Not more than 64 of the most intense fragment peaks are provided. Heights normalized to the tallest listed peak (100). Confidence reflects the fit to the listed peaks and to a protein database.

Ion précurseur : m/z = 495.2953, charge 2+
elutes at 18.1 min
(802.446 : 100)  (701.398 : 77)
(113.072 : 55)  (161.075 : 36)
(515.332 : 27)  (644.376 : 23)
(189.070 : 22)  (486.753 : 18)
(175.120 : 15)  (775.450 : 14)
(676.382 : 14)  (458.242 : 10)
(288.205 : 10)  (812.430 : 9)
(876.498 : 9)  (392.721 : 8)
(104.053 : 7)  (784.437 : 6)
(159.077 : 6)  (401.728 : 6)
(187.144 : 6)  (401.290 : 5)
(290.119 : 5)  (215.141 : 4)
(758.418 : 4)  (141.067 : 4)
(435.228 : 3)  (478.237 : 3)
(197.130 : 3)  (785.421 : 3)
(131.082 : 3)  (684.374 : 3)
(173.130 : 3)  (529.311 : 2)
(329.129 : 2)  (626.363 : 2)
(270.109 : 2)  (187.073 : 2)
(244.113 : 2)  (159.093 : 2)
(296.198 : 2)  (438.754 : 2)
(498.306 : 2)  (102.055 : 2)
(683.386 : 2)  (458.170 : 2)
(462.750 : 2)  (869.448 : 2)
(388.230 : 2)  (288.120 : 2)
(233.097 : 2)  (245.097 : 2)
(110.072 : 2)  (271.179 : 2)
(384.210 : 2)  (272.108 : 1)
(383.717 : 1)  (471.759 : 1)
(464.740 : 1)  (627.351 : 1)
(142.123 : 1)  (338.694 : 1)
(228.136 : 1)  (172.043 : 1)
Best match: ITVFERPK [very likely]
Elemental formula: C46H76N12O12; Error: +5.5 ppm; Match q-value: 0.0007; Order not shown by the fragments: E5-K8
Annotated peaks:
m/z 775.45: y6
m/z 676.38: y5
m/z 876.50: y7
m/z 187.14: a2
m/z 215.14: b2
m/z 758.42: y6-NH3
m/z 197.13: b2-H2O
m/z 529.31: y4
m/z 296.20: b3-H2O
m/z 438.75: y7^2
m/z 102.06: immonium E
m/z 388.23: y6^2
m/z 338.69: y5^2
Likely co-fragmented peptide: GMTGENLLR (2+, m/z 495.76): y1 175.12, b2 189.07, y2 288.21, b3 290.12, y3 401.29, y4 515.33, y5 644.38, y6 701.40, y7 802.45

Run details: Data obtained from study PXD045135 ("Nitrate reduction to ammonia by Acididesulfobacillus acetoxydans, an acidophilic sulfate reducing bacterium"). Species of origin: Acididesulfobacillus acetoxydans. Experimental condition: strain: DSM 29876; material: cells; medium: anoxic basal medium with glycerol and yeast extract; time: mid-exponential phase; treatment: nitrate as electron acceptor (20 mM nitrate). Protein digestion was performed with trypsin. The peptide ions were fragmented by HCD; the mass spectrometer was Orbitrap Exploris 480.